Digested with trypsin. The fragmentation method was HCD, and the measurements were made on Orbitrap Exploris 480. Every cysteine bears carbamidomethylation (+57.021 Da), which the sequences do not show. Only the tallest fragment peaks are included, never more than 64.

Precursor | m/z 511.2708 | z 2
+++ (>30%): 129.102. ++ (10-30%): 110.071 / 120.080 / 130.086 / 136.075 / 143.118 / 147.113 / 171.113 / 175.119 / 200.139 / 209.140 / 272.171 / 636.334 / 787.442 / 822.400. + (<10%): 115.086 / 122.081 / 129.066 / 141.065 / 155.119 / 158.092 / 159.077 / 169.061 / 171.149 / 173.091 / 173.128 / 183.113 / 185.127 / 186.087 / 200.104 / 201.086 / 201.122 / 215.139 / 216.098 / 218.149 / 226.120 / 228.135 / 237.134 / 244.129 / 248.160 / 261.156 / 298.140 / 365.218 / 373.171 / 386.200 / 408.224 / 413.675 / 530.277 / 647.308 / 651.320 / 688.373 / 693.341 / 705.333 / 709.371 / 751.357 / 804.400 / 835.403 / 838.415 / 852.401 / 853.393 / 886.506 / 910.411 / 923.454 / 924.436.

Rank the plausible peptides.
AKADPSSFAK
P(correct): 99%
Not ruled out: -

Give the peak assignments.
147.113 (y1), 218.149 (y2), 365.218 (y3), 636.334 (y6), 751.357 (y7), 822.400 (y8), 200.139 (b2), 386.200 (b4), 129.102 (y1-H2O), 130.086 (y1-NH3), 201.122 (y2-NH3), 183.113 (b2-NH3), 120.080 (Imm-F)

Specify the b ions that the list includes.
b2 and b4.